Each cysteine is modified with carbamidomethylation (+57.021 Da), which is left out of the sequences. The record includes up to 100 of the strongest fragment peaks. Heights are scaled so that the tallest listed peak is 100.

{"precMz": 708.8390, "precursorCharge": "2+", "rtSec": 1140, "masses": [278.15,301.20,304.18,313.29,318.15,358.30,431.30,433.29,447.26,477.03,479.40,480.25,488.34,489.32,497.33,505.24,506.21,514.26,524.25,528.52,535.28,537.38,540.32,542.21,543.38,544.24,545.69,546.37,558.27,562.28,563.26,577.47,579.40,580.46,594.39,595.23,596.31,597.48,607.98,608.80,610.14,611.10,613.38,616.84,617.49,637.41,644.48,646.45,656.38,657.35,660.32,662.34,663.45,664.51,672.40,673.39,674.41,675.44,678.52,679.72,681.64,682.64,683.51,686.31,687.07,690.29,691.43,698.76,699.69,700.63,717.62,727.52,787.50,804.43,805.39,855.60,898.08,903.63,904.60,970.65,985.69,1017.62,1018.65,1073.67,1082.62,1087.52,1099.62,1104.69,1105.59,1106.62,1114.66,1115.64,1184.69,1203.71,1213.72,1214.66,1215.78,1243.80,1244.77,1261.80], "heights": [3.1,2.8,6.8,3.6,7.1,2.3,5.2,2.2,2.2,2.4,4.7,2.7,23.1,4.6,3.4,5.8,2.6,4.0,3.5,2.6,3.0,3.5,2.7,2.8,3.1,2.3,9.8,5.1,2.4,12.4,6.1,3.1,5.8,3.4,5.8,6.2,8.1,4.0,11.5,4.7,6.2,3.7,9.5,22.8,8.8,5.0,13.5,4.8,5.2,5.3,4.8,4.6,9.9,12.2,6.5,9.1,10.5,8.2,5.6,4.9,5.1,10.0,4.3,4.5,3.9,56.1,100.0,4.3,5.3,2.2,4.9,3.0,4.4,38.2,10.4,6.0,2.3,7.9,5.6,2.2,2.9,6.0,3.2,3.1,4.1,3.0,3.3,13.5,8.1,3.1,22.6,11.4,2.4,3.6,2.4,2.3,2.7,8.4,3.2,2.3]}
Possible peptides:
- IAQSNVNQDENGK | 0.99
Modifications: none; Mass error: -0.4 ppm; Intensity explained: 35%; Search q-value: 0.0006; Source protein: DNA-directed RNA polymerase subunit beta (rpoB, Q6MRX6); Residues: 654-666; Peptide ends: one end was not made by the enzyme; Residues the ladder does not order: I1-A2, S4-N5, G12-K13
Interpreted peaks:
- 318.15: y3
- 447.26: y4
- 562.28: y5
- 690.29: y6
- 804.43: y7
- 1104.69: y10
- 616.84: y11^2
- 313.29: b3
- 514.26: b5
- 613.38: b6
- 727.52: b7
- 855.60: b8
- 970.65: b9
- 1099.62: b10
- 1213.72: b11
- 301.20: y3-NH3
- 672.40: y6-H2O
- 673.39: y6-NH3
- 1087.52: y10-NH3
- 607.98: y11-H2O^2
- 497.33: b5-NH3
- 596.31: b6-NH3
- 1082.62: b10-NH3
- 563.26: y5 M+1
- 597.48: b6-NH3 M+1
- 805.39: y7 M+1
- 1105.59: y10 M+1

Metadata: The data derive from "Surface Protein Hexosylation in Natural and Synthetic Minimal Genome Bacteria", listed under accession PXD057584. The study's record names Mycoplasmoides genitalium G37 and Mycoplasma mycoides subsp. capri str. GM12. Sample conditions: strain: JCVI-Syn3A; material: membrane-enriched cell fraction; genotype: synthetic minimal genome; medium: SP4 medium with 3 mg/mL maltose; time: stationary phase; extract: trypsin/Lys-C digest, C18 cleanup. The digesting enzyme was trypsin. The measurements were made on LTQ Orbitrap Velos Pro. The fragment scans are low resolution (about ±0.5 m/z).